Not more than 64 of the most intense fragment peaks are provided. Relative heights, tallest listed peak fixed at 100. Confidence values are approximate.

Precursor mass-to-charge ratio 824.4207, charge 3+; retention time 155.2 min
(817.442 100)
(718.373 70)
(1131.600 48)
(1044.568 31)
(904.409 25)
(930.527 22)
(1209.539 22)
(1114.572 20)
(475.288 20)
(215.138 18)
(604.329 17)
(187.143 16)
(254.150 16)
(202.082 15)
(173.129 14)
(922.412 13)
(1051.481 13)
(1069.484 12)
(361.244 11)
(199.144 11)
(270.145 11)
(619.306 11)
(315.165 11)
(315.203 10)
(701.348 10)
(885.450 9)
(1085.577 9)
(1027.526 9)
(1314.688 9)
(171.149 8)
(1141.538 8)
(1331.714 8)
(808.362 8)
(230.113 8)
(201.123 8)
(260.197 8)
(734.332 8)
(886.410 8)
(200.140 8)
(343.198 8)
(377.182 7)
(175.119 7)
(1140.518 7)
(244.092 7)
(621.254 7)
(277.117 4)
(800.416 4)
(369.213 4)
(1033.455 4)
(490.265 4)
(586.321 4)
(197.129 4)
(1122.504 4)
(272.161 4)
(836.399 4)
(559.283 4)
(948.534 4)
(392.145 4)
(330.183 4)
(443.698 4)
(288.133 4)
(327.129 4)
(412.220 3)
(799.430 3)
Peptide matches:
1) LTGAFEDTSFASLSNLVNENTLK | highly likely
Mods: none | Molecular formula: C108H171N27O39 | Theoretical neutral mass: 2470.2227 Da | Cleavages seen: 18 of 22 | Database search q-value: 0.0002 | Protein's organism: Mus musculus | Measured neutral mass: 2470.240 Da | Peptide ends: one end was not made by the enzyme
Identified fragments:
| m/z | ion |
|---|---|
| 173.129 | internal SL-CO |
| 187.143 | a2 |
| 197.129 | b2-H2O |
| 201.123 | internal SL |
| 202.082 | internal SN |
| 215.138 | b2 |
| 230.113 | internal TGA |
| 244.092 | internal NE |
| 254.150 | b3-H2O |
| 260.197 | y2 |
| 272.161 | b3 |
| 277.117 | internal FE |
| 315.165 | internal LSN |
| 315.203 | a4 |
| 343.198 | b4 |
| 361.244 | y3 |
| 377.182 | internal TGAF |
| 392.145 | internal FED |
| 475.288 | y4 |
| 490.265 | b5 |
| 586.321 | y5-H2O |
| 604.329 | y5 |
| 619.306 | b6 |
| 701.348 | y6-NH3 |
| 718.373 | y6 |
| 734.332 | b7 |
| 799.430 | y7-H2O |
| 800.416 | y7-NH3 |
| 817.442 | y7 |
| 904.409 | b9-H2O |
| 922.412 | b9 |
| 930.527 | y8 |
| 1044.568 | y9 |
| 1051.481 | b10-H2O |
| 1069.484 | b10 |
| 1114.572 | y10-NH3 |
| 1122.504 | b11-H2O |
| 1131.600 | y10 |
| 1140.518 | b11 |
| 1209.539 | b12-H2O |
| 1314.688 | y12-NH3 |
| 1331.714 | y12 |

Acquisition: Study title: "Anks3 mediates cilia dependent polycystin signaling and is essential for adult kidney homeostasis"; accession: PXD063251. Sample: Mus musculus. The sample: strain: Pkd1 flox/flox; Pax8rtTA; TetOCre; material: primary kidney cell culture; extract: anti-Anks3 immunoprecipitate, 75 kDa gel band. The sample was digested using trypsin. Mass spectrometer used: Q Exactive Plus.